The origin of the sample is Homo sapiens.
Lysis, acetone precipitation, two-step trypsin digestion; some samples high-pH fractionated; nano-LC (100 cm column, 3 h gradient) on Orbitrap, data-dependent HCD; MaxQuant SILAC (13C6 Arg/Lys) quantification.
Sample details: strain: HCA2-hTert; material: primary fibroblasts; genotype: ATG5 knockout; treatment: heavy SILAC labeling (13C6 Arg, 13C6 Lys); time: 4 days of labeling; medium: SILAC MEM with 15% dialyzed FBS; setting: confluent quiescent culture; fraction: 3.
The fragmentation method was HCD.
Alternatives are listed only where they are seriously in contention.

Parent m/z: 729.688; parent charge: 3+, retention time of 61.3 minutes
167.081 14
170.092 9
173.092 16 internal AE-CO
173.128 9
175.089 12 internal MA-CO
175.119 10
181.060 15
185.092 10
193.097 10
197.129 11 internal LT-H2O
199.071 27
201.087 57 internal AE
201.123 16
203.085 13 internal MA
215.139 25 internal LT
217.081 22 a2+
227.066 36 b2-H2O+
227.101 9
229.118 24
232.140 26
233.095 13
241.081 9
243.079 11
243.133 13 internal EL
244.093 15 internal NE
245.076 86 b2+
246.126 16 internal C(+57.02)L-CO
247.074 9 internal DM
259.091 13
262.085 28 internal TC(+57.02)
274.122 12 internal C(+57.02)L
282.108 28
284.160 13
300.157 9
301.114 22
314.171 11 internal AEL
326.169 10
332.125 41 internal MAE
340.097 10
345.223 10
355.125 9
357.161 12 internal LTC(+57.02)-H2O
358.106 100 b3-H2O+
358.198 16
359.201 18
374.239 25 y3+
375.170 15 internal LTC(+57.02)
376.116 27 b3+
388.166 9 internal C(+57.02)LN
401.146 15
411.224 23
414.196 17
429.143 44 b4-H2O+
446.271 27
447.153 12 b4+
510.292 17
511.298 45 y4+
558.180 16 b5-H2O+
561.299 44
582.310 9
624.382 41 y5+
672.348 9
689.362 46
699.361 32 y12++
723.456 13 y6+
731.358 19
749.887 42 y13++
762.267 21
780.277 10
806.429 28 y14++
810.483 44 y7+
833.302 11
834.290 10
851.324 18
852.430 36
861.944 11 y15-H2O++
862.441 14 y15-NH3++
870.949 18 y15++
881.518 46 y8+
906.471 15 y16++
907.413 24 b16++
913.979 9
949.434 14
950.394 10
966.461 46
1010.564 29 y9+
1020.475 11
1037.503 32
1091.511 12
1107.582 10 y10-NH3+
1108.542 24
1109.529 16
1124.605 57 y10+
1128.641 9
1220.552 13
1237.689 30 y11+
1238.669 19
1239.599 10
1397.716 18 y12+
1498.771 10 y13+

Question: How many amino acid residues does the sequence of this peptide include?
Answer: Peptide length = 19 residues.

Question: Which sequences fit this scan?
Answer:
- EDMAELTC(+57.02)LNEASVLHNLK (99%)

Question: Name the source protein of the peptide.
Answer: Myosin-10 (MYH10, P35580), residues 88 to 106; the same sequence is also encoded elsewhere (other genes: 1).

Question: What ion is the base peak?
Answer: The annotation at m/z 358.106 is b3-H2O+, which stands for the first 3 residues (EDM), charge 1+ after loss of water.

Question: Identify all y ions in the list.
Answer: y3, y4, y5, y6, y7, y8, y9, y10, y11, y12, y13, y14, y15 and y16.